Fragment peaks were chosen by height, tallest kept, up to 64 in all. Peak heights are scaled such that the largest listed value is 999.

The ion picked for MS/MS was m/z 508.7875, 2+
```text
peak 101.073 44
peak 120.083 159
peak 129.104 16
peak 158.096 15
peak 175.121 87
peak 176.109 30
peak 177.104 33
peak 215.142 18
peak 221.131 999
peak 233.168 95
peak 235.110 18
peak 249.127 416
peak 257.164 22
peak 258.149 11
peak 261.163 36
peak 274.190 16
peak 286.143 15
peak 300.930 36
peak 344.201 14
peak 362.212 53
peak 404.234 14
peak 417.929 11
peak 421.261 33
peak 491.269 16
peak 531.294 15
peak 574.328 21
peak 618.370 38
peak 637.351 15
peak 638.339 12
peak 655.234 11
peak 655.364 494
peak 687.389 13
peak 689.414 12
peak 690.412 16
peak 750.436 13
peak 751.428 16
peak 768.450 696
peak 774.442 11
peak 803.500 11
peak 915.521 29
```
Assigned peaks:
175.121 → y1
274.190 → y2
421.261 → y3
655.364 → y5
768.450 → y6
915.521 → y7
249.127 → b2
362.212 → b3
158.096 → y1-NH3
257.164 → y2-NH3
404.234 → y3-NH3
637.351 → y5-H2O
638.339 → y5-NH3
750.436 → y6-H2O
751.428 → y6-NH3
344.201 → b3-H2O
491.269 → b4-H2O
221.131 → a2
233.168 → internal FL-CO
235.110 → internal FS
261.163 → internal FL
120.083 → imm. F
Peptide candidates:
#1 TFLFSFVR (99%)
PTMs: none; Molecular formula: C51H73N11O11; Calculated mass: 1015.5491 Da; Bonds covered: 6 of 7; Residues whose order the peaks leave open: F4-S5

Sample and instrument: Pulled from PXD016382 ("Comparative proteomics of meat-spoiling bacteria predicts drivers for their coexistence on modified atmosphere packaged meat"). Sample details: material: bacterial cells; medium: meat simulation medium; time: exponential growth phase. Peptides were generated by digestion with trypsin. Acquired on Q Exactive HF-X with HCD.